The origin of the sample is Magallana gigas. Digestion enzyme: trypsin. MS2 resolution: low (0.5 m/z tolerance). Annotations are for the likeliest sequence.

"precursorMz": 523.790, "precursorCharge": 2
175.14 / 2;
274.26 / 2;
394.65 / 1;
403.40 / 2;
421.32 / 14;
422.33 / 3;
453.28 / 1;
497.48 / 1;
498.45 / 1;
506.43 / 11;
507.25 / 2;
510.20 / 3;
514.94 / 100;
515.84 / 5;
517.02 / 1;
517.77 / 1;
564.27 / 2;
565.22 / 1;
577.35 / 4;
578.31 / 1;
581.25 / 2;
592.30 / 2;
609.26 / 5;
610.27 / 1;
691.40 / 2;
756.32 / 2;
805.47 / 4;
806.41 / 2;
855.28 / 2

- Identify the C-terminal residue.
  It is arginine (R).

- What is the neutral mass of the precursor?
  1045.565 Da. Working: subtract the proton mass 1.00728 from the m/z, then multiply by 2.

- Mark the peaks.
  514.94: p-H2O²⁺
421.32: y3
609.26: b6-NH3
805.47: y7
577.35: y5
510.20: b5-NH3
422.33: y3 13C
274.26: y2
175.14: y1
806.41: y7 13C
610.27: b6-NH3 13C
578.31: y5 13C

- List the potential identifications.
  1) QINNGVFVR (high, 99%)

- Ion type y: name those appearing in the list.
  y1, y2, y3, y5 and y7.

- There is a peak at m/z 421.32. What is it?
  The ion observed at m/z 421.32 is y3. It represents the last 3 residues (FVR), charge 1+.

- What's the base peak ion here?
  The identity of the m/z 514.94 peak is p-H2O²⁺: the whole peptide after loss of water.